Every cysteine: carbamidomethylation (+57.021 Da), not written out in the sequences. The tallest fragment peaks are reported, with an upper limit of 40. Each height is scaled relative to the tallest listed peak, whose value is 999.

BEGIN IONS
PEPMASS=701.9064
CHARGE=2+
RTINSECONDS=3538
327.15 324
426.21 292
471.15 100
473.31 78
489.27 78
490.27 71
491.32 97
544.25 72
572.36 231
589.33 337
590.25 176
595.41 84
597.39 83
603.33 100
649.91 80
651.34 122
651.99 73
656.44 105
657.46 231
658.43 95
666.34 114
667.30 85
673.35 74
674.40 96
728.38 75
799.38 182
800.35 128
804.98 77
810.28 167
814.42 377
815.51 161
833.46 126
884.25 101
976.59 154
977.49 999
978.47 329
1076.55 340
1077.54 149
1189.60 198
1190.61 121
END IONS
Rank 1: NVLVYIPITTNR - high
Modified residues: none; Calculated mass: 1401.7980 Da; Precursor error: +0.2 ppm; Intensity explained: 65%; Bonds covered: 6 of 11; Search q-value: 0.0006; Source protein: ATP synthase F1 subunit gamma protein (TCDM_04251, V5BLX9); Measured neutral mass: 1401.798 Da; Order taken from the database: N1-V2, I6-P7, T9-R12
Peak assignments: {"327.15": "b3", "426.21": "b4", "473.31": "y4-H2O", "489.27": "y8++", "491.32": "y4", "572.36": "b5-NH3", "589.33": "b5", "595.41": "y10++", "674.40": "a6", "799.38": "b7", "814.42": "y7", "815.51": "y7 iso1", "977.49": "y8", "978.47": "y8 iso1", "1076.55": "y9", "1077.54": "y9 iso1", "1189.60": "y10", "1190.61": "y10 iso1"}

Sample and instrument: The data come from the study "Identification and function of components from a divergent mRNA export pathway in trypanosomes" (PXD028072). Source species: Trypanosoma cruzi Dm28c. Recorded for this sample: strain: Dm28c; treatment: pull-down bait TcSub2. Proteins were digested with trypsin. The data come from LTQ Orbitrap XL ETD. Fragments were measured at unit resolution, so match them within 0.5 m/z.